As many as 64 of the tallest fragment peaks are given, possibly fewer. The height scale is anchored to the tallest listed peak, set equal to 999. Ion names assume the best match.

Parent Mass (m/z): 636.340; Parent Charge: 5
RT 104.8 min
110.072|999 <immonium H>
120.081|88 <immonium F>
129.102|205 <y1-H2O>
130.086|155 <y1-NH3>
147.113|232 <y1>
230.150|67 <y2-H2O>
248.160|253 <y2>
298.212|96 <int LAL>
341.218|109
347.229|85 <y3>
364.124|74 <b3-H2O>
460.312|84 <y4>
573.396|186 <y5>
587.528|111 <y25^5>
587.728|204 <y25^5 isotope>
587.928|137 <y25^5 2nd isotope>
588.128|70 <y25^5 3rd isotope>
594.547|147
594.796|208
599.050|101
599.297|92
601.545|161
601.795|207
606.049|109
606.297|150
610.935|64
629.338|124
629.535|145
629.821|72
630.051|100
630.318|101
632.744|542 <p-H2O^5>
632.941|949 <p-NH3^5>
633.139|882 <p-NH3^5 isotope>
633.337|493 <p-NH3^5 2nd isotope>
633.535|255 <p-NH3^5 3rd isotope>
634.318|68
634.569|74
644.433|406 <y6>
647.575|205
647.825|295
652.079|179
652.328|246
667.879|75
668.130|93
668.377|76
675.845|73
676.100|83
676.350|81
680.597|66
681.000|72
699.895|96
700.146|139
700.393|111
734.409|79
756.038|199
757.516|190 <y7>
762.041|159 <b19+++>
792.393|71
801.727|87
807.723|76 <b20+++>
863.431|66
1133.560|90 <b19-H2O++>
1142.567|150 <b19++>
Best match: EDHQTWRNFIELVRETTAGHLALLVTK - 0.90
Molecular formula: C142H225N41O42 | Calculated mass: 3176.6731 Da | Matched intensity: 62% | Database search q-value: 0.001 | Protein: Solute carrier family 12 member 5 (Slc12a5, Q91V14) | Position in protein: 806-832 | Neutral mass: 3176.664 Da | Order not shown by the fragments: E1-D2, H3-G19

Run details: Biological source: Mus musculus. Sample details: strain: C57BL/10J; extract: SDS lysate, MED FASP LysC and trypsin digest. The peptides result from digestion with trypsin. Instrument and fragmentation method: Q Exactive HF, HCD.